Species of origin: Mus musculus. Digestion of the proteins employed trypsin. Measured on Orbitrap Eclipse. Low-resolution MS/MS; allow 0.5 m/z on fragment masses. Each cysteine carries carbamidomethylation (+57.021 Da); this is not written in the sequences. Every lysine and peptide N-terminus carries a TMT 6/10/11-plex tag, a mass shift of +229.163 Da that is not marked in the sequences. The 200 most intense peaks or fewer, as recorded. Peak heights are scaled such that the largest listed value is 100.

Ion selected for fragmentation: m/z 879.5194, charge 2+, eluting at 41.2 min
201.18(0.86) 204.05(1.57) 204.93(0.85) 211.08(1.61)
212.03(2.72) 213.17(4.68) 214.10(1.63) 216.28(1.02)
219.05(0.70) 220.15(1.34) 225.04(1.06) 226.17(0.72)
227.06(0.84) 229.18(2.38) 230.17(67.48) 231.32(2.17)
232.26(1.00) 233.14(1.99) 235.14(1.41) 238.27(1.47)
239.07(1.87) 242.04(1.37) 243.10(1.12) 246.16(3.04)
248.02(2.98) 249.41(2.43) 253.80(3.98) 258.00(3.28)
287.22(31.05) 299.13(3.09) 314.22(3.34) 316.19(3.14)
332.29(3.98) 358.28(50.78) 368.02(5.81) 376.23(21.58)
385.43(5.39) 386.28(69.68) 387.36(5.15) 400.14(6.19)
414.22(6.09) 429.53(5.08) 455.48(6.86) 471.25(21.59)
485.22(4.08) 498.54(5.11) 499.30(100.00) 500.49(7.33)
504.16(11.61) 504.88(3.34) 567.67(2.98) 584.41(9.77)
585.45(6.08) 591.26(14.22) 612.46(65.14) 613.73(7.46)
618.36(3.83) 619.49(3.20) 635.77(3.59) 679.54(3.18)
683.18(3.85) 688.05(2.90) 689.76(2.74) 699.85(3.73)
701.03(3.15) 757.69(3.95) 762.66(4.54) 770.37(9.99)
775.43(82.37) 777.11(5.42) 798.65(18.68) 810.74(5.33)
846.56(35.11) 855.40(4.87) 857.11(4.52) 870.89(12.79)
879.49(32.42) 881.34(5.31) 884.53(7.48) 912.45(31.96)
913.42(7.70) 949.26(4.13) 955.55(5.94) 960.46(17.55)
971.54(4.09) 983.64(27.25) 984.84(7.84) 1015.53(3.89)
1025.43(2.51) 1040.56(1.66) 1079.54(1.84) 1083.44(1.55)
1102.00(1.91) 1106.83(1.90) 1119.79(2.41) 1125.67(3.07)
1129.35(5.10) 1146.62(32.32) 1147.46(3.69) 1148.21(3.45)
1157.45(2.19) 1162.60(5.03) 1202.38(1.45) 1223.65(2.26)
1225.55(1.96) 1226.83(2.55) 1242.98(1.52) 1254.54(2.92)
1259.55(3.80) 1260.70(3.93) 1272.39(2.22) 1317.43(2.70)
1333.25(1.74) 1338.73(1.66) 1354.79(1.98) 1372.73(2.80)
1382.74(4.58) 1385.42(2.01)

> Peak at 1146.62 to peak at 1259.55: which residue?
Taking the difference yields 112.93, in agreement with leucine or isoleucine (L/I), residue mass 113.08.

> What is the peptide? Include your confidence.
GVLIWNAPSSQK
P(correct): 99%

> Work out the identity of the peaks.
mz,ion
287.22,b1
358.28,a2
376.23,y1
386.28,b2
387.36,b2 isotope
471.25,a3
499.30,b3
500.49,b3 isotope
504.16,y2
584.41,a4
591.26,y3
612.46,b4
770.37,a5
775.43,y5
798.65,b5
846.56,y6
912.45,b6
913.42,b6 isotope
960.46,y7
983.64,b7
984.84,b7 isotope
1146.62,y8
1147.46,y8 isotope
1259.55,y9
1372.73,y10
1382.74,b11